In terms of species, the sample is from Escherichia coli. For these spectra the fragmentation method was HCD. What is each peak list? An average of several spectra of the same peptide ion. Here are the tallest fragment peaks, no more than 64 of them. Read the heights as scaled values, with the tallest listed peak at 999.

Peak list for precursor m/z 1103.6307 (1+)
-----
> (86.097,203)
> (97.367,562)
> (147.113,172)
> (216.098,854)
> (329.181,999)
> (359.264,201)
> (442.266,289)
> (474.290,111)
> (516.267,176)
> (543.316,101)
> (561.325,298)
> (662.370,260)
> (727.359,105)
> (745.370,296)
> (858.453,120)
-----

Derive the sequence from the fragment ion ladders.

With m/z 1103.6307 and charge 1+, the precursor has a neutral mass of 1102.623 Da.

y ladder, read from the C-terminal end, beginning with water plus a proton (19.018):
y1 147.113: +128.095 = K
y3 359.264: +212.151 = a mass that would fit L/I + V
y4 474.290: +115.026 = D
y5 561.325: +87.035 = S
y6 662.370: +101.045 = T
MH+ minus the last y ion: 441.26 = an unassigned stretch

Reading the b ions from the N-terminus, with a proton (1.007) as the start:
b2 216.098: +215.091 = a mass that would fit N + T, or Q + S
b3 329.181: +113.083 = L/I
b4 442.266: +113.085 = L/I
b5 543.316: +101.050 = T
b7 745.370: +202.054 = a mass that would fit D + S
b8 858.453: +113.083 = L/I
Between the last b ion and the whole peptide (MH+ - H2O): 227.17 = a mass that would fit K + V

The complement of y 147.113 lies 99.07 from b 858.453: V

Reading, N- to C-terminus: [215.091 Da]LLTSDLVK (unresolved stretches are given as masses). L stands for leucine or isoleucine, which have the same mass.

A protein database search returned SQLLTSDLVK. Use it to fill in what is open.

215.091: SQ, 215.091 by calculation
Total: 1102.623 Da calculated, 1102.623 Da from the precursor.

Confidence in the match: 99%
Peak labels:
Imm-L/I 86.097
y1 147.113
b2 216.098
b3 329.181
y3 359.264
b4 442.266
y4 474.290
b5 543.316
y5 561.325
y6 662.370
b7-H2O 727.359
b7 745.370
b8 858.453